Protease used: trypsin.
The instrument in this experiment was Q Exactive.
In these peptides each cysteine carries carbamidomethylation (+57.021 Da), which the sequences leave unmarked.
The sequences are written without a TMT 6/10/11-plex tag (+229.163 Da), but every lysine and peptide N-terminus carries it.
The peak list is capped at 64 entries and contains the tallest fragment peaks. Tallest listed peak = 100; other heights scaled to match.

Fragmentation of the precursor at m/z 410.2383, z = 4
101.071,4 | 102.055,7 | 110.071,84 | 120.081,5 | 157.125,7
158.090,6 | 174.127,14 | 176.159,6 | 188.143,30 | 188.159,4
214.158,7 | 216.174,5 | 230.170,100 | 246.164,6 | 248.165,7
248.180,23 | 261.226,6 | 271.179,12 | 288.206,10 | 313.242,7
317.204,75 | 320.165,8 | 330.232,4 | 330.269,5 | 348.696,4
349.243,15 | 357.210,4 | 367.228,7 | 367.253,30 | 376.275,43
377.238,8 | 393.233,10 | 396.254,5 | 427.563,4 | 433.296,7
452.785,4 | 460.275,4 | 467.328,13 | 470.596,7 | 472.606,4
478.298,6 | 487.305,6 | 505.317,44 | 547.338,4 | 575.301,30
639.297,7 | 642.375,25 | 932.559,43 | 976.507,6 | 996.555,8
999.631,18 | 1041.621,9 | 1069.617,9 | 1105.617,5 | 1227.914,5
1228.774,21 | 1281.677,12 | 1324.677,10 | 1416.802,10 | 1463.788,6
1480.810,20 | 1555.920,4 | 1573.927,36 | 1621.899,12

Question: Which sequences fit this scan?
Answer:
#1 FM[Oxidation]DKHEK (firm, 99%)

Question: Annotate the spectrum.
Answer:
102.055  Imm-E
110.071  Imm-H
120.081  Imm-F
230.170  tag ion
349.243  a1
376.275  y1
377.238  b1
460.275  b2-CH4SO
487.305  y2-H2O
505.317  y2
575.301  b3-CH4SO
639.297  b3
642.375  y3
932.559  b4-CH4SO
996.555  b4
999.631  y4
1069.617  b5-CH4SO

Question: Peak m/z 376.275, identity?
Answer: Peak m/z 376.275 -> y1: the last residue (K), charge 1+.

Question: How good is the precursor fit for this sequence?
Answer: By calculation the m/z is 410.2377, which means an error of +1.6 ppm.

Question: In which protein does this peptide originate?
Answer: Hsp90 chaperone protein kinase-targeting subunit (NEMVEDRAFT_v1g208718, A7S970), residues 147 to 153.

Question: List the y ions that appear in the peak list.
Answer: y1, y2, y3 and y4.